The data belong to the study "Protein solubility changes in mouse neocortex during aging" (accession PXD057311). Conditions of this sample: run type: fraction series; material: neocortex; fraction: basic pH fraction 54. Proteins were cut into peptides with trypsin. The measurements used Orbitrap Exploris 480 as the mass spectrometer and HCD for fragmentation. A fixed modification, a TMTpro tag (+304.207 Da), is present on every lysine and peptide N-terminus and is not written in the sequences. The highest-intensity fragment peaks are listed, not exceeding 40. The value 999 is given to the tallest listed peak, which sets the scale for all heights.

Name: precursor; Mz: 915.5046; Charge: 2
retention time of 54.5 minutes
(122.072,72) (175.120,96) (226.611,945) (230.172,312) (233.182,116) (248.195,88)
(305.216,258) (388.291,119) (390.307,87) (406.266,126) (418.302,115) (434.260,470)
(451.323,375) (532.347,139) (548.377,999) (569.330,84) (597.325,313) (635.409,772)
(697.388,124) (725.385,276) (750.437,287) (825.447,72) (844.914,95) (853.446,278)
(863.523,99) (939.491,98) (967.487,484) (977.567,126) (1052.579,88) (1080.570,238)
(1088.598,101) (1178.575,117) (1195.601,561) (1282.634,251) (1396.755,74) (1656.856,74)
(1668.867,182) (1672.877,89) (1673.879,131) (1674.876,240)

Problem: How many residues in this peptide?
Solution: 10 residues.

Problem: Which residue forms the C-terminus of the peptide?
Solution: K, that is, lysine.

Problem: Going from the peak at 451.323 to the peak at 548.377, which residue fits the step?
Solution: The separation is 97.054, consistent with proline (P) at residue mass 97.053.

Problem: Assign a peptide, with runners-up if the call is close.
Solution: EYQQNIDSPK
Certainty: 0.99

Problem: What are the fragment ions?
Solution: tag ion (305.216), a1 (406.266), b1 (434.260), y1 (451.323), y2 (548.377), a2 (569.330), b2 (597.325), y3 (635.409), a3 (697.388), b3 (725.385), y4 (750.437), a4 (825.447), b4 (853.446), y5 (863.523), a5 (939.491), b5 (967.487), y6 (977.567), a6 (1052.579), b6 (1080.570), y7-NH3 (1088.598), b7-NH3 (1178.575), b7 (1195.601), b8 (1282.634), y9 (1396.755)

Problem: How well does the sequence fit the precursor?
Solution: theoretical_mz=915.4981; error=+7.1 ppm.

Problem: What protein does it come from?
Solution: Semaphorin-6D (Sema6d, Q76KF0), residues 727 to 736.

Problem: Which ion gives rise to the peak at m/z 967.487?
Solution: The peak at m/z 967.487 is assigned to b5, which represents the first 5 residues (EYQQN), charge 1+.